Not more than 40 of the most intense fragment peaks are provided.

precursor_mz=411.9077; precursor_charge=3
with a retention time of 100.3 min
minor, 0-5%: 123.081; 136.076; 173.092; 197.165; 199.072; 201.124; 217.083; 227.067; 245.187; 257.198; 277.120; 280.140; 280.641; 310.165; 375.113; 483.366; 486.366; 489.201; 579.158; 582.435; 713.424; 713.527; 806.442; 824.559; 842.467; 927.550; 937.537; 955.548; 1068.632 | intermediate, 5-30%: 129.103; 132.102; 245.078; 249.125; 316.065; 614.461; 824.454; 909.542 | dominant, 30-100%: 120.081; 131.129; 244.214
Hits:
1. FEDEVKKLLL 99%
Mods: none
Chemical formula: C58H96N12O17
Explained intensity: 40%
Bond coverage: 6 of 9
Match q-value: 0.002
From protein: eIF5-mimic protein 2 (BZW1, Q7L1Q6)
Residues the ladder does not order: F1-E2, D3-E4, K7-L8
Assignments:
132.102  y(1)
245.187  y(2)
486.366  y(4)
614.461  y(5)
713.527  y(6)
277.120  b(2)
824.559  y(7)-H2O
1068.632  y(9)-H2O
249.125  a(2)
483.366  internal KKLL
120.081  imm(F)

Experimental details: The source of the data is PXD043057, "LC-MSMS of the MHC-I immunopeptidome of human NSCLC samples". Origin (species): Homo sapiens. The sample: material: lung tumor tissue; clinical group: non-small cell lung carcinoma; extract: MHC class I immunoprecipitation (W6/32), eluted peptides. Enzyme: none (no digestion step). Instrument = orbitrap.